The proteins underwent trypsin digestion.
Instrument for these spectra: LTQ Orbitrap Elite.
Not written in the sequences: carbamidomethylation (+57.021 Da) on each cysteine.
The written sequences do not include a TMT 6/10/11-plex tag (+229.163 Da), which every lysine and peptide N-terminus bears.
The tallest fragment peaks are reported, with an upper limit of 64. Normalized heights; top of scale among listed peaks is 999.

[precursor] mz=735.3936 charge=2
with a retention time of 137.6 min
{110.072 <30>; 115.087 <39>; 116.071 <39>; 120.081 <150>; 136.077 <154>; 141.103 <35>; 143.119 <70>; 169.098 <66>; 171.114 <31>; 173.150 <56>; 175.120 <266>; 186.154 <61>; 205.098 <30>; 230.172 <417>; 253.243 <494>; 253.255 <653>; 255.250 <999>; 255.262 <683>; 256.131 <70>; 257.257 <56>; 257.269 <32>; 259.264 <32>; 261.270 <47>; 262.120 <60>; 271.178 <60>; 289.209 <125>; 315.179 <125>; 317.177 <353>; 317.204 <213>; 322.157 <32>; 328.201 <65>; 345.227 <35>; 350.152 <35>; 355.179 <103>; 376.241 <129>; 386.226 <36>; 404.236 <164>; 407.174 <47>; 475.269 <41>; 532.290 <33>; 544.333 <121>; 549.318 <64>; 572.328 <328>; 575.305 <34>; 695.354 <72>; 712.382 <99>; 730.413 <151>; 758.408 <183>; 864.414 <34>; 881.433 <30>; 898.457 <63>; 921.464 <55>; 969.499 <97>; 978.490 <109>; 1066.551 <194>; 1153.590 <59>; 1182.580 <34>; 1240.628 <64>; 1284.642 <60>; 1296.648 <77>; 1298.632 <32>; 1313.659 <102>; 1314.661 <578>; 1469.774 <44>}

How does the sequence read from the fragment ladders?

The precursor m/z of 735.3936 at charge 2+ translates to a neutral mass of 1468.773 Da.

y series, read from the C-terminus, beginning at water plus a proton (19.018):
y1 175.120: +156.102 = R
y3 345.227: +170.107 = possibly A + V, or G + L/I
y5 549.318: +204.091 = possibly F + G
y6 712.382: +163.064 = Y
y7 898.457: +186.075 = W
y8 969.499: +71.042 = A
y9 1066.551: +97.052 = P
y10 1153.590: +87.039 = S
Remainder from the last y ion to MH+: 316.19 = S with the terminal +229.16

b series (read from the N-terminus; start 1.007, a proton):
b1 317.204: +316.197 = S with the terminal +229.16
b2 404.236: +87.032 = S
b4 572.328: +168.092 = possibly A + P
b5 758.408: +186.080 = W
b6 921.464: +163.056 = Y
b7 978.490: +57.026 = G
b9 1182.580: +204.090 = possibly F + G
From the last b ion up to MH+ less water: 269.19 = possibly L/I + R

Given the precursor mass, the b ion at 978.490 and the y ion at 345.227 break bonds that are 147.07 apart: F
Given the precursor mass, the b ion at 1182.580 and the y ion at 345.227 break bonds that are 57.02 apart: G
Given the precursor mass, the b ion at 1182.580 and the y ion at 175.120 break bonds that are 113.09 apart: L/I

Record: peptide SSPAWYGFGLR, matched; mass 1468.767 Da, calculated. Telling L from I takes more than these masses.

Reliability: confident, 99%
Peak labels: 230.172: intact tag | 572.328: b4 | 175.120: y1 | 317.204: b1 | 1066.551: y9 | 758.408: b5 | 404.236: b2 | 136.077: Y immonium | 730.413: a5 | 120.081: F immonium | 376.241: a2 | 289.209: a1 | 544.333: a4 | 978.490: b7 | 355.179: int(PAW) | 712.382: y6 | 969.499: y8 | 695.354: y6-NH3 | 256.131: int(SPA) | 328.201: y3-NH3 | 549.318: y5 | 898.457: y7 | 271.178: y2-NH3 | 262.120: int(GFG) | 1153.590: y10 | 921.464: b6 | 407.174: int(WYG) | 1469.774: precursor | 475.269: y4-NH3 | 386.226: b2-H2O | 345.227: y3 | 1182.580: b9 | 532.290: y5-NH3 | 881.433: y7-NH3